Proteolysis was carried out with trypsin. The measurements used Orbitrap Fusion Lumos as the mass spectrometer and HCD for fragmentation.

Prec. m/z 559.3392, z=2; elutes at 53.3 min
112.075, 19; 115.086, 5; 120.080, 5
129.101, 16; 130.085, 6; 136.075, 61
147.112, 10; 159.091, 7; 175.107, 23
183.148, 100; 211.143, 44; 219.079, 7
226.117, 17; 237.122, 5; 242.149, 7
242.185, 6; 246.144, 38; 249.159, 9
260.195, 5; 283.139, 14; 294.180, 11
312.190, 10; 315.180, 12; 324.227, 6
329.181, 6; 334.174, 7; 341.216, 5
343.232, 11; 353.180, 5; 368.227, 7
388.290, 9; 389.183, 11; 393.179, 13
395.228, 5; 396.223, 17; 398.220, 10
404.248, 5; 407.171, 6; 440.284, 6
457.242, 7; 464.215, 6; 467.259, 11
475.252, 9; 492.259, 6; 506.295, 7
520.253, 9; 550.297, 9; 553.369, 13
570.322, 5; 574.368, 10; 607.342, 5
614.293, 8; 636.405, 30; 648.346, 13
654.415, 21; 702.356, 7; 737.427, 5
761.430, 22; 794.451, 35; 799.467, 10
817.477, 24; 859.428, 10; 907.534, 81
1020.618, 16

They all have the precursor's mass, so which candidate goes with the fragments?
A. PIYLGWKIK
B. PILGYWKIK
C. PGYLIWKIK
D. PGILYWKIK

Choice B (PILGYWKIK).

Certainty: almost certain, 99%
Assignments:
147.112 → y1+
260.195 → y2+
388.290 → y3+
574.368 → y4+
737.427 → y5+
794.451 → y6+
907.534 → y7+
1020.618 → y8+
211.143 → b2+
324.227 → b3+
129.101 → y1-H2O+
130.085 → y1-NH3+
242.185 → y2-H2O+
183.148 → a2+
315.180 → int(WK)
334.174 → int(LGY)
407.171 → int(GYW)
520.253 → int(LGYW)
136.075 → Y immonium
159.091 → W immonium